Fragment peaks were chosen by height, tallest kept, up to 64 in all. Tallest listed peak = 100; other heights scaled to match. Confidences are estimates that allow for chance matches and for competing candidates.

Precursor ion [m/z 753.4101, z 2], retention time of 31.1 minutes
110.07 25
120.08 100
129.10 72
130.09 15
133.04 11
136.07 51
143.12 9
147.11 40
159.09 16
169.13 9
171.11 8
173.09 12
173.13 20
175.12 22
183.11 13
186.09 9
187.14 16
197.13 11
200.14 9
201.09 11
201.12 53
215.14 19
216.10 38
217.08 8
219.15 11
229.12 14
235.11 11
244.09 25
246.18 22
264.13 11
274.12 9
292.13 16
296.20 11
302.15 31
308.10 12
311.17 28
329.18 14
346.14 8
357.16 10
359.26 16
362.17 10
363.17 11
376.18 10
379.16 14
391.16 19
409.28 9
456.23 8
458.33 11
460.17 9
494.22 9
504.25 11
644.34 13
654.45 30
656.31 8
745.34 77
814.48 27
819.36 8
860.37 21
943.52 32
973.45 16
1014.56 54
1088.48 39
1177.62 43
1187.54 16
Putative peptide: ISQYAEC[+57.0215]PVVIVK (firm)
Calculated monoisotopic mass: 1504.7960 Da
Intensity explained: 45%
Observed mass: 1504.806 Da
Interpreted peaks: y1-H2O = 129.10; y1-NH3 = 130.09; imm(C(cam)) = 133.04; imm(Y) = 136.07; y1 = 147.11; a2 = 173.13; b2-H2O = 183.11; b2 = 201.12; y2 = 246.18; internal PVV = 296.20; b3-H2O = 311.17; b3 = 329.18; y3 = 359.26; internal SQY = 379.16; internal PVVI = 409.28; internal C[+57.0215]PVV = 456.23; y4 = 458.33; y11-H2O++ = 644.34; y6 = 654.45; y7 = 814.48; y8 = 943.52; y9 = 1014.56; y10 = 1177.62

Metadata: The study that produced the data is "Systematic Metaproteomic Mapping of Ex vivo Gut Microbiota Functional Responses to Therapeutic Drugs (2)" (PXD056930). Sample details: organism: human gut metagenome; material: feces (ex vivo cultured gut microbiota). Digestion: trypsin. The instrument in this experiment was Orbitrap Exploris 480; ions were fragmented by HCD.